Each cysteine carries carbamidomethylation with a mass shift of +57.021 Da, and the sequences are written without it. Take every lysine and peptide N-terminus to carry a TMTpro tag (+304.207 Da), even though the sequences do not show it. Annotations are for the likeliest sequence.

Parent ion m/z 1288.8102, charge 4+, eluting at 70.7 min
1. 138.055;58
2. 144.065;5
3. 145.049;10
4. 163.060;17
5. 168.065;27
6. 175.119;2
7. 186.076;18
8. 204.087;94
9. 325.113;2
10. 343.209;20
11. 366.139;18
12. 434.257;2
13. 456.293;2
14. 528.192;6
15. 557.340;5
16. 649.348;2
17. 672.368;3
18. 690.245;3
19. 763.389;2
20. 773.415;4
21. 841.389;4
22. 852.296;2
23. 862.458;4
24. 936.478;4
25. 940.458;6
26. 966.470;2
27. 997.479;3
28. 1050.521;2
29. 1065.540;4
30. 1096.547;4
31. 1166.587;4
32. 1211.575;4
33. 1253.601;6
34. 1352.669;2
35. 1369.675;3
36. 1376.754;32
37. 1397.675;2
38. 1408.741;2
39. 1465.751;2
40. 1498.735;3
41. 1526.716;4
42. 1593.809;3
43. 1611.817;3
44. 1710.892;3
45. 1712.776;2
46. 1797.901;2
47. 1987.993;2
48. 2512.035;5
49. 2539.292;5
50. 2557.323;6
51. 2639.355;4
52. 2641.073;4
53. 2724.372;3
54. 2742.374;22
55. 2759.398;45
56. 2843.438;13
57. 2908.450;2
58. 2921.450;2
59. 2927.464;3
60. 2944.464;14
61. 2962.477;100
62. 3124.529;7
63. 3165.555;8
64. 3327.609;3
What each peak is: no ion series assigned
Hits: unidentified

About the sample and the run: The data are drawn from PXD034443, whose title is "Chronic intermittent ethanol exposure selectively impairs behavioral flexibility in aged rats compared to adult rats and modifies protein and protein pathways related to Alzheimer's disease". Source species: Rattus norvegicus. The sample: material: hippocampus; time: young adult (8 weeks old at start); tmt mix: ethanol gavage and water gavage rats; fraction: 18. The proteins underwent trypsin digestion. Spectra were acquired on Q Exactive HF.